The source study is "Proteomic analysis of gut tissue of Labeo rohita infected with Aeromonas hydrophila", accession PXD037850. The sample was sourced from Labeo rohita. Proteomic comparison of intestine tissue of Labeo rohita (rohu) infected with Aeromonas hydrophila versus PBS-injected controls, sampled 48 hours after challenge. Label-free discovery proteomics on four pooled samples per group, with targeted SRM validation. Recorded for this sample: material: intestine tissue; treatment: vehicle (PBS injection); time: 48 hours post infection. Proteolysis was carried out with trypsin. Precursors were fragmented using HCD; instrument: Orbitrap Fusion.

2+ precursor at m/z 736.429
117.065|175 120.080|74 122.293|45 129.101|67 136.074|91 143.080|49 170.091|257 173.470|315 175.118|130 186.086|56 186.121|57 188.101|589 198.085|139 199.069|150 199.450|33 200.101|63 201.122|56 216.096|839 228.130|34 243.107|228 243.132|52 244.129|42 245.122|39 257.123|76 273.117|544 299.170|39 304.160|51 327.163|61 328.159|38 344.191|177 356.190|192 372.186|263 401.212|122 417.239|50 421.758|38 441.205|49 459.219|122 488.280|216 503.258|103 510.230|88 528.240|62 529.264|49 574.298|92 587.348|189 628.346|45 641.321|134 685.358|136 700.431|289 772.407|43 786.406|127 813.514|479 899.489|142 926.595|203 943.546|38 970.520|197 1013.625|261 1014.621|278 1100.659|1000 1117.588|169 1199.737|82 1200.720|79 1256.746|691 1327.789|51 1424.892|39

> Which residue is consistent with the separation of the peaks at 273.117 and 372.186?
The gap is 99.069, which matches valine (V), residue mass 99.068.

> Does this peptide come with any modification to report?
Yes, the following: carbamidomethylation on the N-terminus.

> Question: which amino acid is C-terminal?
Arginine [R].

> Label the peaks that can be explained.
175.118 → y_1
304.160 → y_2
417.239 → y_3
488.280 → y_4
587.348 → y_5
700.431 → y_6
813.514 → y_7
926.595 → y_8
1013.625 → y_9
1100.659 → y_10
1199.737 → y_11
1256.746 → y_12
1327.789 → y_13
216.096 → b_2
273.117 → b_3
372.186 → b_4
459.219 → b_5
772.407 → b_8
198.085 → b_2-H2O
441.205 → b_5-H2O
528.240 → b_6-H2O
641.321 → b_7-H2O
117.065 → a_1
188.101 → a_2
245.122 → a_3
344.191 → a_4
201.122 → SL internal
243.132 → LE internal
244.129 → GVS internal
1014.621 → y_9 iso1

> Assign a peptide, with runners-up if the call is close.
(cam)-SAGVSSLILVALER
ID confidence: 0.85

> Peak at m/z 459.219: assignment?
For m/z 459.219, the assignment is b_5: the first 5 residues (SAGVS), charge 1+.

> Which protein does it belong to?
Collagen alpha-3(VI) chain-like protein (ROHU_018803, A0A498NB91), residues 3784 to 3797; number of other genes with the same peptide: 1.

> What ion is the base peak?
mz=1100.659; ion=y_10; description=the last 10 residues (SSLILVALER), charge 1+